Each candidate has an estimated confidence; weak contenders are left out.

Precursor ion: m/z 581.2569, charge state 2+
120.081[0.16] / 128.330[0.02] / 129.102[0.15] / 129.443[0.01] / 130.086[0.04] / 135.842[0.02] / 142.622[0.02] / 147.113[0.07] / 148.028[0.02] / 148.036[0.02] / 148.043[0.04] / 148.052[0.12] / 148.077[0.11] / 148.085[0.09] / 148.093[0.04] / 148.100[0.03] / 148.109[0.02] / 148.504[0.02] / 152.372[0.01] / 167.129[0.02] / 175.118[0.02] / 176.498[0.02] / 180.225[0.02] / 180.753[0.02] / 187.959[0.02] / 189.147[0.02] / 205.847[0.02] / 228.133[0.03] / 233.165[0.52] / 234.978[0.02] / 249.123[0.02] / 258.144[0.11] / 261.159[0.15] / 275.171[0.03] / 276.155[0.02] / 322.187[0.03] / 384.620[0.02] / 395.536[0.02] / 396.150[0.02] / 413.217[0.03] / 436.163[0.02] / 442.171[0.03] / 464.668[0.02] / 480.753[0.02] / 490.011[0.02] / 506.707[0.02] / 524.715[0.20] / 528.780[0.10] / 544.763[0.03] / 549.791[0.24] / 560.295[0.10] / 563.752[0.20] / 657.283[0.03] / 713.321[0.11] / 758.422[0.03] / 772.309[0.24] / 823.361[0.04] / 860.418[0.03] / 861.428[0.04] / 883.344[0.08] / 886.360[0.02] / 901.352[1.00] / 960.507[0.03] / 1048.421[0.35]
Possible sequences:
- LFEDDEHEK (99%)
Formula: C50H72N12O20 | Monoisotopic mass: 1160.4986 Da | Matched intensity: 62% | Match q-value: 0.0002 | Protein: PALM2-AKAP2 fusion protein (PALM2AKAP2, Q9Y2D5) | Organism: Homo sapiens | Precursor neutral mass: 1160.499 Da | Order taken from the database: D5-E6
Ions assigned: 147.11 [y1] | 276.16 [y2] | 413.22 [y3] | 657.28 [y5] | 772.31 [y6] | 901.35 [y7] | 1048.42 [y8] | 524.72 [y8^2+] | 261.16 [b2] | 886.36 [b7] | 129.10 [y1-H2O] | 130.09 [y1-NH3] | 258.14 [y2-H2O] | 883.34 [y7-H2O] | 442.17 [y7-H2O^2+] | 233.17 [a2] | 396.15 [internal-EHE] | 120.08 [immonium F]

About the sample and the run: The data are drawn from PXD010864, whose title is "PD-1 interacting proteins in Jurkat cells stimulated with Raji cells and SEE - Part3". Species of origin: Homo sapiens. Jurkat-Raji cell pellets lysed in n-dodecyl-beta-maltoside buffer; PD-1-OST complexes purified on Strep-Tactin Sepharose and eluted with D-biotin; trypsin digestion; Orbitrap Fusion Lumos DDA with HCD for spectral library, quantification by SWATH-MS. Sample details: strain: Jurkat T cells with Raji B cells; material: cell lysate; extract: Strep-Tactin affinity purification of PD-1 complexes. enzyme=trypsin. MS instrument: Orbitrap Fusion Lumos. These are deconvoluted peaks, so an ion of higher charge, the precursor included, can appear at its 1+ m/z.